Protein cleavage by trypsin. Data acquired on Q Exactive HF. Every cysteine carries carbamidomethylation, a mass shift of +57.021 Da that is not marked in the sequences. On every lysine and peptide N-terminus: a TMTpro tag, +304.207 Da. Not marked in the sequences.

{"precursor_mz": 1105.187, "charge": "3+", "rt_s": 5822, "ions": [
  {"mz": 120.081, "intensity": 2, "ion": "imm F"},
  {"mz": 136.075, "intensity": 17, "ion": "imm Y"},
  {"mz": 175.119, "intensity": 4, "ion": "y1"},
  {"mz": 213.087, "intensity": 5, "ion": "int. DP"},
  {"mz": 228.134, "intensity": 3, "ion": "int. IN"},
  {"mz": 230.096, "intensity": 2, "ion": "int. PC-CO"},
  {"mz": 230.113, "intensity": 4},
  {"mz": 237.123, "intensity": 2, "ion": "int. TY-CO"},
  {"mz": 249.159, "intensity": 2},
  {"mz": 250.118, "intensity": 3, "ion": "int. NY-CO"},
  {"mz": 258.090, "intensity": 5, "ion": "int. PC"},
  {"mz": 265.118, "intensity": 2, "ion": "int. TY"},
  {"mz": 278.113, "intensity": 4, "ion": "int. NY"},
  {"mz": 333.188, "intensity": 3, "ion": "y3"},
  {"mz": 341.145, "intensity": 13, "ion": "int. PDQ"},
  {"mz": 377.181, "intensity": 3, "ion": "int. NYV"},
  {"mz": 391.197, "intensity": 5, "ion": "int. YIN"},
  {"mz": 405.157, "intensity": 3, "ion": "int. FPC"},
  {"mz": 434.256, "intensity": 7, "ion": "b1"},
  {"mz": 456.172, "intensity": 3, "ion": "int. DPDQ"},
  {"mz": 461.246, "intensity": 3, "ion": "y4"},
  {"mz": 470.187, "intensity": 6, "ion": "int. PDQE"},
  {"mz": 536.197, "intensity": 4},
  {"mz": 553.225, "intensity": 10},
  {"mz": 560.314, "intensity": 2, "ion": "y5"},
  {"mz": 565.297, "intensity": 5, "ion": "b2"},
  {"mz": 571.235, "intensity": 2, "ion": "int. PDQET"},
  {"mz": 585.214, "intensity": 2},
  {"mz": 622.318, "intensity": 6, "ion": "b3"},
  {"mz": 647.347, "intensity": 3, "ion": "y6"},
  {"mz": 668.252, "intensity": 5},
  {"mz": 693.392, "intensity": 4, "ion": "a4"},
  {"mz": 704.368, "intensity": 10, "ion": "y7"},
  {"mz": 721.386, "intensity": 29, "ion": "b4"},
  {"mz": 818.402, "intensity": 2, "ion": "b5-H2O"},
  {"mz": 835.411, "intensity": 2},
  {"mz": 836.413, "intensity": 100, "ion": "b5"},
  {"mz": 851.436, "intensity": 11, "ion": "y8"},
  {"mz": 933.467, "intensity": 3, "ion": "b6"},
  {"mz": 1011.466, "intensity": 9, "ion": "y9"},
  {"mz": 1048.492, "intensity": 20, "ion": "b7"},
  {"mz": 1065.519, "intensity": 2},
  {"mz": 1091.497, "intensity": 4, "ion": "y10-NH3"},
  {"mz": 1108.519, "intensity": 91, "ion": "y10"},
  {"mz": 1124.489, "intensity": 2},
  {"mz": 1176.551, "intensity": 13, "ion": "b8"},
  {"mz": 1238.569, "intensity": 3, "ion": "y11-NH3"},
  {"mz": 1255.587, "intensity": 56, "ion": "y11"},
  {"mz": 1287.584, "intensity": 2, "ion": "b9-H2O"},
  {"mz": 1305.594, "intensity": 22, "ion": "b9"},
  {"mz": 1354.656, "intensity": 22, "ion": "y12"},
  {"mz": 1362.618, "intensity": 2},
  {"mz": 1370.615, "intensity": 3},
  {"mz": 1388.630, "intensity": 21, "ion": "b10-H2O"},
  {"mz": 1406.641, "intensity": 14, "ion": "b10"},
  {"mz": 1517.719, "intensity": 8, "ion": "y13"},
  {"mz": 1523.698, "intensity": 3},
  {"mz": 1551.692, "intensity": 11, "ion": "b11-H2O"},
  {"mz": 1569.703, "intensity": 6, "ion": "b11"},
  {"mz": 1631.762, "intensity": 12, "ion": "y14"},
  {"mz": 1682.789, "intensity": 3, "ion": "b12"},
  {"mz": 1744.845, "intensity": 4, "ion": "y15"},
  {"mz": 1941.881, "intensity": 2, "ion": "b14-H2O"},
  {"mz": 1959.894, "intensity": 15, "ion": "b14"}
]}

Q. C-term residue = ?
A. Arginine, symbol R.

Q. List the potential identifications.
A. EMGVDPDQETYINYVFPCFGSVQSAR, 99%

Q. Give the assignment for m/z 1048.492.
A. For m/z 1048.492, the assignment is b7: the first 7 residues (EMGVDPD), charge 1+.

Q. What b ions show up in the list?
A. b1, b2, b3, b4, b5, b6, b7, b8, b9, b10, b11, b12 and b14.

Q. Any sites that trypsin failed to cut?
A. There are none.

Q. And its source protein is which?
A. Leucine-rich PPR motif-containing protein, mitochondrial (Lrpprc, Q5SGE0), residues 466 to 491.